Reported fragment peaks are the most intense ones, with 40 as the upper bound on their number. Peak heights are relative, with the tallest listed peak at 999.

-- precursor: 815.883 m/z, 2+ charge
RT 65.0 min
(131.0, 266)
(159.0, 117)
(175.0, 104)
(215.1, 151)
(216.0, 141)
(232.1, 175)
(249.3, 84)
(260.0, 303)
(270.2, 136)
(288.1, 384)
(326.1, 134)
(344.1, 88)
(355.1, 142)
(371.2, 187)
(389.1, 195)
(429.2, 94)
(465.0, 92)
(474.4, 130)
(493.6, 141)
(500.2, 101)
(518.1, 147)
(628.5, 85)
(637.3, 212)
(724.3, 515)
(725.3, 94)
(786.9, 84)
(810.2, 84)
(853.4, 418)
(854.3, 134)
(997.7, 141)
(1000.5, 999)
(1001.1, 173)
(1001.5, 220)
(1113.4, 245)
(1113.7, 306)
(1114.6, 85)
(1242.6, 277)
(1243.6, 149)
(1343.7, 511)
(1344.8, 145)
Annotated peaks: {"131.0": "a1", "159.0": "b1", "175.0": "y1", "215.1": "y2-17", "232.1": "y2", "260.0": "a2", "270.2": "b2-18", "288.1": "b2", "344.1": "y3-17", "371.2": "b3-18", "389.1": "b3", "474.4": "y4", "500.2": "b4-18", "518.1": "b4", "637.3": "y5", "724.3": "y6", "725.3": "y6+i", "853.4": "y7", "854.3": "y7+i", "1000.5": "y8", "1113.7": "y9", "1114.6": "y9+i", "1242.6": "y10", "1243.6": "y10+i", "1343.7": "y11", "1344.8": "y11+i"}
Leading candidate: [Carbamidomethyl]-TETELFESYIEGR, probability 80%; else TE[Carbamidomethyl]TELFESYIEGR, probability 5%
Neutral mass: 1629.751 Da

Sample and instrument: Proteins were subjected to digestion with trypsin. These are HCD spectra. Low-resolution MS/MS; allow 0.5 m/z on fragment masses.